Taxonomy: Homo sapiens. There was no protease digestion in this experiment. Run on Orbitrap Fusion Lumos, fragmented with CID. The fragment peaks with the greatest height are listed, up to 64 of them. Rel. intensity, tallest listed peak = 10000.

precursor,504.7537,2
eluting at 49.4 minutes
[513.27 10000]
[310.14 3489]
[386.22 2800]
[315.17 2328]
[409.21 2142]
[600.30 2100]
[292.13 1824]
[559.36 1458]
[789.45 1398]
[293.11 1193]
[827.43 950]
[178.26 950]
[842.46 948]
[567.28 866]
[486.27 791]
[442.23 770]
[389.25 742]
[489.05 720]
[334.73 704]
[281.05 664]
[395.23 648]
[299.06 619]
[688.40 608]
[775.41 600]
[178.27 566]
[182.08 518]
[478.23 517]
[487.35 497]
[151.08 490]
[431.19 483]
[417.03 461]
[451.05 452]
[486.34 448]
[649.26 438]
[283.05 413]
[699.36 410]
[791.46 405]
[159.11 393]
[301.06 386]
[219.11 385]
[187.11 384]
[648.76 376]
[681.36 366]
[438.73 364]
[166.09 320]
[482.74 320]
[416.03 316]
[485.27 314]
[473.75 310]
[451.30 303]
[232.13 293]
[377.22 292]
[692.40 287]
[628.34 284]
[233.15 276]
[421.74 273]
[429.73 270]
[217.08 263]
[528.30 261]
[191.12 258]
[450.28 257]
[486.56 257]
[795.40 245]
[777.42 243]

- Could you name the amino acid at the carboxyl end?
  Residue: tyrosine (Y).

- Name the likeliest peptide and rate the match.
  {"AEQLASVQY": 0.99}

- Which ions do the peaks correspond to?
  {"513.27": "b5", "310.14": "y2", "315.17": "internal SVQ", "409.21": "y3", "600.30": "b6", "292.13": "y2-H2O", "293.11": "y2-NH3", "827.43": "b8", "567.28": "y5", "442.23": "b4", "182.08": "y1", "478.23": "y4-H2O", "699.36": "b7", "159.11": "internal SV-CO", "187.11": "internal SV", "681.36": "b7-H2O", "485.27": "a5"}
Probable co-eluting peptide: FATEGLRTL [z=2] - b2 219.11, y2 233.15, y3 389.25, y5 559.36, y6 688.40, b7 775.41, y7 789.45